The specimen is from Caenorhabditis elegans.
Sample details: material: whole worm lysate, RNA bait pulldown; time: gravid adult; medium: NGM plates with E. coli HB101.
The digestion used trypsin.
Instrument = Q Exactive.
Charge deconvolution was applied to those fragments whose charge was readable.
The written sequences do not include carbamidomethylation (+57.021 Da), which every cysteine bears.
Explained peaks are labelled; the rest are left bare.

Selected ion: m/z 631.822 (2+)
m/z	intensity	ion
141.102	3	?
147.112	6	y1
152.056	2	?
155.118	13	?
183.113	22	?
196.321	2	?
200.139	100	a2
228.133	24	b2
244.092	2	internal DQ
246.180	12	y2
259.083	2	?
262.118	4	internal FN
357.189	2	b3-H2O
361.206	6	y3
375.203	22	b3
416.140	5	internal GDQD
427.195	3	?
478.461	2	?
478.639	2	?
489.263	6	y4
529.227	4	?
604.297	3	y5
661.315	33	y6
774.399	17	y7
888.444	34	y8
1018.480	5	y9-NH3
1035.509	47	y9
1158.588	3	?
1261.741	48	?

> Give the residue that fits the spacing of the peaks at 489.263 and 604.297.
The residue mass of aspartate (D) is 115.027, which matches the gap of 115.034.

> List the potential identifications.
1. NLFNLGDQDVK, 99%

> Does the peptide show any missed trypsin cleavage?
Missed sites: 0.

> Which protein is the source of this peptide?
PHD-type domain-containing protein (taf-3, E9P861), residues 699 to 709.

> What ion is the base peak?
m/z 200.139 is assigned as a2, that is, the first 2 residues (NL), charge 1+, minus CO.

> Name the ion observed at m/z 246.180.
m/z: 246.180 | Ion: y2 | Description: the last 2 residues (VK), charge 1+